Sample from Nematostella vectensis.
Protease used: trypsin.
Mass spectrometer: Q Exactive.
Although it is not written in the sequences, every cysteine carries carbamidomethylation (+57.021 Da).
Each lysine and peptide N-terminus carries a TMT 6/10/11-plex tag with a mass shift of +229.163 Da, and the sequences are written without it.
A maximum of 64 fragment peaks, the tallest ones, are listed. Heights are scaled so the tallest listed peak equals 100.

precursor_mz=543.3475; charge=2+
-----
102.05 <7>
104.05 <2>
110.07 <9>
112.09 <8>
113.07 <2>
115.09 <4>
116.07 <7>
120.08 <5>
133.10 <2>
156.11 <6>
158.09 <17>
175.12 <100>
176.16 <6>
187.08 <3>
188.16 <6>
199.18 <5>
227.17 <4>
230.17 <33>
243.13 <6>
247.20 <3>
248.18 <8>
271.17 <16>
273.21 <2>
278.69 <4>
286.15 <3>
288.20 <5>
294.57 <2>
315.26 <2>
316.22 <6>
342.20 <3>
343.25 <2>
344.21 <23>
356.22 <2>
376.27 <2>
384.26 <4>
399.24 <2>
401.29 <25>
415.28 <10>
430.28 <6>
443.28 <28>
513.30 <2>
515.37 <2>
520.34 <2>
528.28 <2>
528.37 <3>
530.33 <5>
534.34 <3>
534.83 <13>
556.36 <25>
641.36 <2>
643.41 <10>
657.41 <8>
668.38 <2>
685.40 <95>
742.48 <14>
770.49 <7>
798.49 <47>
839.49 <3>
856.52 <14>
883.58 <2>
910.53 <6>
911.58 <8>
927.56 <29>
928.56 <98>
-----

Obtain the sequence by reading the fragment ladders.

Neutral mass 1084.680 Da (precursor m/z 543.3475, 2+).

y series, read from the C-terminus, starting from water plus a proton (19.018):
y1 175.12: +156.10 = R
y2 288.20: +113.08 = L/I
y3 401.29: +113.09 = L/I
y4 530.33: +129.04 = E
y5 643.41: +113.08 = L/I
y6 742.48: +99.07 = V
What is left from the last y ion to MH+: 343.21 = N with the terminal +229.16

Beginning at a proton (1.007), read the b ions from the N-terminus:
b1 344.21: +343.20 = N with the terminal +229.16
b2 443.28: +99.07 = V
b3 556.36: +113.08 = L/I
b4 685.40: +129.04 = E
b5 798.49: +113.09 = L/I
Taking water and the last b ion from MH+ leaves 269.19 = a gap (could be L/I + R, in either order)

Peptide: NVLELLR | calculated mass: 1084.681 Da. The ladders do not distinguish L from I.

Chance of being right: 99%
Peak identities: imm E 102.05 | imm R-NH3 112.09 | y1-NH3 158.09 | y1 175.12 | internal-LL-CO 199.18 | internal-LL 227.17 | whole tag 230.17 | internal-LE 243.13 | y2-NH3 271.17 | y2 288.20 | a1 316.22 | internal-VLE 342.20 | b1 344.21 | internal-LEL 356.22 | y3-NH3 384.26 | y3 401.29 | a2 415.28 | b2 443.28 | y4-NH3 513.30 | a3 528.37 | y4 530.33 | prec-H2O++ 534.34 | prec-NH3++ 534.83 | b3 556.36 | y5 643.41 | a4 657.41 | b4-NH3 668.38 | b4 685.40 | y6 742.48 | a5 770.49 | b5 798.49